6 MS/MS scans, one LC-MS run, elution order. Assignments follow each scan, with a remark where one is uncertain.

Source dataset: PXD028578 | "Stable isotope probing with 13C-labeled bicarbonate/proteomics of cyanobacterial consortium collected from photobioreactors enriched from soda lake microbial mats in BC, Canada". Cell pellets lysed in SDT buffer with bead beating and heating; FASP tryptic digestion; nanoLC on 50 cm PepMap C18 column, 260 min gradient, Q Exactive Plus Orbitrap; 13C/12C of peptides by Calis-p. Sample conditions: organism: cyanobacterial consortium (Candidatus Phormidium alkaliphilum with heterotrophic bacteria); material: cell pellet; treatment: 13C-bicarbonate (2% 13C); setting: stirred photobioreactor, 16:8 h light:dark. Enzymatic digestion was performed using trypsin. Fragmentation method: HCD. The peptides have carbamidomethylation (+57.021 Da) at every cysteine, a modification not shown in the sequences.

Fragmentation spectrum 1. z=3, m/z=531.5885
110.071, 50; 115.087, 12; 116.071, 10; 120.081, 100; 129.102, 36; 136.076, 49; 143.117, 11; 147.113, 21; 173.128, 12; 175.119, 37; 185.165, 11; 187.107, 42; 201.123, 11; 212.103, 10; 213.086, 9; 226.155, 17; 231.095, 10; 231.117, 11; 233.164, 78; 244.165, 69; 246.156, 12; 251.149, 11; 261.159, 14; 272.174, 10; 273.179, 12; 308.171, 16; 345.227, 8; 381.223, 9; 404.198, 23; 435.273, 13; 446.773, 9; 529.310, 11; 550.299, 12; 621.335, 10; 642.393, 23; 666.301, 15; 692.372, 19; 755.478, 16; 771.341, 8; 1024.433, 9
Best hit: YGGHENLEAADFLR selected as M+1 - probable, 90%
Chemical formula: C70H102N20O23 | Bond coverage: 6 of 13 | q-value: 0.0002 | Precursor neutral mass: 1591.744 Da (M+1 peak)
Fragment matches:
175.119 y1
435.273 y3
550.299 y4
621.335 y5
692.372 y6
771.341 b7
110.071 Imm-H
120.081 Imm-F
136.076 Imm-Y

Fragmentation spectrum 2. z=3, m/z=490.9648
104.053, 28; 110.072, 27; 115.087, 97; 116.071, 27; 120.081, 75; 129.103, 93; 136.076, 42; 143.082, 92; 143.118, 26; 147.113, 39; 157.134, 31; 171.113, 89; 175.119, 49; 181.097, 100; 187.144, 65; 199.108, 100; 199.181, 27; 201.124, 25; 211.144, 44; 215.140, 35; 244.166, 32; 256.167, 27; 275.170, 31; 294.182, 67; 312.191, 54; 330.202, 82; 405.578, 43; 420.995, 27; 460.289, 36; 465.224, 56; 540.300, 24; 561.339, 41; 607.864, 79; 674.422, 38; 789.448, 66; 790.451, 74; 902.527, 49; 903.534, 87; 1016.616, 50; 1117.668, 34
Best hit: AALPTILDLTGKGAK selected as M+2 - confident, 99%
Chemical formula: C66H117N17O20 | Bond coverage: 9 of 14 | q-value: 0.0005 | Precursor neutral mass: 1469.873 Da (M+2 peak)
Fragment matches:
147.113 y1
275.170 y3
460.289 y5
561.339 y6
674.422 y7
789.448 y8
902.527 y9
143.082 b2
256.167 b3
129.103 y1-H2O
201.124 y2-NH3
115.087 a2
294.182 int. LPT-H2O
312.191 int. LPT
790.451 y8 iso1
903.534 y9 iso1

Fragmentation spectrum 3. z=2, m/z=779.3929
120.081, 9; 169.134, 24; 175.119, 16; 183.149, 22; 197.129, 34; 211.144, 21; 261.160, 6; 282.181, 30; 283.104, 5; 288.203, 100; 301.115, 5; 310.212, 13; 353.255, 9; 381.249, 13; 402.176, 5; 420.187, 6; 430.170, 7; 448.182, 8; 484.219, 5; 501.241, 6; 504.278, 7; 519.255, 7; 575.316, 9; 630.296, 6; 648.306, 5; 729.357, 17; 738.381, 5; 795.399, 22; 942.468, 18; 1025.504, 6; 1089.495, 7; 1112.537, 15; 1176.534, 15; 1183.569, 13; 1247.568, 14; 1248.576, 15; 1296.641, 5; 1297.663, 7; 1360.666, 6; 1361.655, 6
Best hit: VPLASM[Oxidation]FGYATDIR selected as M+1 - confident, 99%
Chemical formula: C70H109N17O21S | Bond coverage: 12 of 13 | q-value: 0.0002 | Precursor neutral mass: 1556.771 Da (M+1 peak)
Fragment matches:
175.119 y1
288.203 y2
504.278 y4
575.316 y5
738.381 y6
795.399 y7
942.468 y8
1089.495 y9
1176.534 y10
1247.568 y11
1360.666 y12
729.357 y13²⁺
197.129 b2
310.212 b3
381.249 b4
1025.504 y9-CH4SO
1112.537 y10-CH4SO
1183.569 y11-CH4SO
169.134 a2
353.255 a4
183.149 int. PL-CO
211.144 int. PL
282.181 int. PLA
120.081 Imm-F
1248.576 y11 iso1

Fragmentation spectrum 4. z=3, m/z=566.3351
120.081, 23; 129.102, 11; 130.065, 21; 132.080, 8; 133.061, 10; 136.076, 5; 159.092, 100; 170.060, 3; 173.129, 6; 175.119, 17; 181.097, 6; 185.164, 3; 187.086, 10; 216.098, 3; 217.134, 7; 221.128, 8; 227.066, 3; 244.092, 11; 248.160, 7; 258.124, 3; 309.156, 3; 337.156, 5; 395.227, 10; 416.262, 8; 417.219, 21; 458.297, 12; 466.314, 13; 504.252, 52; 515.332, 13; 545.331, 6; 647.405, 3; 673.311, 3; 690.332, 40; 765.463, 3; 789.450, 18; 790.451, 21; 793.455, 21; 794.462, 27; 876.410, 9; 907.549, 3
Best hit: RPLVPTELPFSPITK selected as M+2 - probable, 90%
Chemical formula: C80H131N19O21 | Bond coverage: 6 of 14 | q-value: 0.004 | Precursor neutral mass: 1695.983 Da (M+2 peak)
Fragment matches:
248.160 y2
458.297 y4
545.331 y5
789.450 y7
395.227 y7²⁺
466.314 b4
793.455 b7
129.102 y1-H2O
175.119 b3-H2O²⁺
765.463 a7
120.081 Imm-F
790.451 y7 iso1
794.462 b7 iso1

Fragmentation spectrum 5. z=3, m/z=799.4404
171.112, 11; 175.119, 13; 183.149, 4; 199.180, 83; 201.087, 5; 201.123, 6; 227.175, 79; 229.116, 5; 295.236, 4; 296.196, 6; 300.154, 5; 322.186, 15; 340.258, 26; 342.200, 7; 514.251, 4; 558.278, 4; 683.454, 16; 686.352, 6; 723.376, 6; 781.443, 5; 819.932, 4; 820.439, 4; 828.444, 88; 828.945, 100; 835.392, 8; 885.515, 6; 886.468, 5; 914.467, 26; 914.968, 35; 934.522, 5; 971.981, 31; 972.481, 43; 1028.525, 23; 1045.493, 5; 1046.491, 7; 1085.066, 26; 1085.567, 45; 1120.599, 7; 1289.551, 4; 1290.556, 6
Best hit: IILLDGDPIGAVNRIPTGEEFR selected as M+1 - probable, 90%
Chemical formula: C107H175N29O33 | Bond coverage: 9 of 21 | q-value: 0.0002 | Precursor neutral mass: 2395.299 Da (M+1 peak)
Fragment matches:
175.119 y1
322.186 y2
835.392 y7
723.376 y13²⁺
828.444 y15²⁺
914.467 y17²⁺
971.981 y18²⁺
1028.525 y19²⁺
1085.066 y20²⁺
227.175 b2
340.258 b3
686.352 y12-NH3²⁺
819.932 y15-NH3²⁺
199.180 a2
171.112 int. IG
201.123 int. LD-CO
229.116 int. LD
342.200 int. LLD
820.439 y15-NH3²⁺ iso1
828.945 y15²⁺ iso1
914.968 y17²⁺ iso1
972.481 y18²⁺ iso1
1085.567 y20²⁺ iso1

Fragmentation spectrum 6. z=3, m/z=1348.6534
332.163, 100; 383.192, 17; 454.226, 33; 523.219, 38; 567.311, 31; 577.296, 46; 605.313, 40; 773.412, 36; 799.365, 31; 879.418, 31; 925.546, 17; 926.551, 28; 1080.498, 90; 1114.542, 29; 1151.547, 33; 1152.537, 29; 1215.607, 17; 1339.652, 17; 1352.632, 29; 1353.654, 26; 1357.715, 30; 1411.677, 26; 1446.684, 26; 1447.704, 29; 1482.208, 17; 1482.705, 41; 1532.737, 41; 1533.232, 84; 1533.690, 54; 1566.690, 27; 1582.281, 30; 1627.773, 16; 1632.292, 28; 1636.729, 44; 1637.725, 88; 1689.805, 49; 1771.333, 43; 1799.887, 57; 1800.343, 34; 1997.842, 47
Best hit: LAM[Oxidation]IGYDVVTAADGEEALDTFRDSQ[Deamidated]PDLVVLDVMMPK selected as M+2 - possible, 50%
Precursor neutral mass: 4042.938 Da (M+2 peak)
Fragment matches:
605.313 y5
1353.654 y24²⁺
1446.684 y26²⁺
1482.208 y27²⁺
1532.737 y28²⁺
1582.281 y29²⁺
332.163 b3
879.418 b8
1482.705 y27²⁺ iso1
1533.232 y28²⁺ iso1